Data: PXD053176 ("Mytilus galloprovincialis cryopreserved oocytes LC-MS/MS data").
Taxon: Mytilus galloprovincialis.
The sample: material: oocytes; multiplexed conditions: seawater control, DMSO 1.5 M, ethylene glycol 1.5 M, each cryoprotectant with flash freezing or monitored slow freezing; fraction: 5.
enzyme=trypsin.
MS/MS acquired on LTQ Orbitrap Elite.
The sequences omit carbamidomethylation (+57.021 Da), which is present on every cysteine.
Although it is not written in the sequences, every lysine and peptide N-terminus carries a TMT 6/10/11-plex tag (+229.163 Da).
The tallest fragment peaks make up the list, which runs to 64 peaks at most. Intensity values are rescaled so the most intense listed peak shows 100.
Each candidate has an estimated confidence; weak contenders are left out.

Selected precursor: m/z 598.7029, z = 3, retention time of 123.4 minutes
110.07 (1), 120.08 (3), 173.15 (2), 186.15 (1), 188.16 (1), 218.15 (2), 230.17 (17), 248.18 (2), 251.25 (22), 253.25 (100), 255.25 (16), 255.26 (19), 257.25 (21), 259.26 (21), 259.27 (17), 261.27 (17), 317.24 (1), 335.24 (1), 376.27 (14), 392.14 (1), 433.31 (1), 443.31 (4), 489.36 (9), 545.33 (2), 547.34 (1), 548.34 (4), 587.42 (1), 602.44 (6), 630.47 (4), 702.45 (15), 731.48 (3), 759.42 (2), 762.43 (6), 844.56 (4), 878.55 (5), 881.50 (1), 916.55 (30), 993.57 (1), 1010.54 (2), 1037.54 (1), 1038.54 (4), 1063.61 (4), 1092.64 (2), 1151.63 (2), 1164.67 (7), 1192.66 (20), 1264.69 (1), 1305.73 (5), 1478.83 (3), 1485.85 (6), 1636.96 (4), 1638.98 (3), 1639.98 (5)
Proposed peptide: KDVDFELIK, probability 99%
Modifications: only the fixed ones | Chemical formula: C75[13C]12H143N14[15N]3O22 | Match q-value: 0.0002 | Source protein: T-complex protein 1 subunit epsilon (MGAL_10B076912, A0A8B6BGH3) | Species: Mytilus galloprovincialis | Order not shown by the fragments: none
Marked peaks: b4+ = 916.55, b6+ = 1192.66, tag ion = 230.17, b2+ = 702.45, y1+ = 376.27, y2+ = 489.36, a6+ = 1164.67, y3+ = 602.44, b7+ = 1305.73, y5+ = 878.55, b5+ = 1063.61, y4+ = 731.48, immonium F = 120.08, y7+ = 1092.64, y6+ = 993.57, int. DFE = 392.14, b1+ = 587.42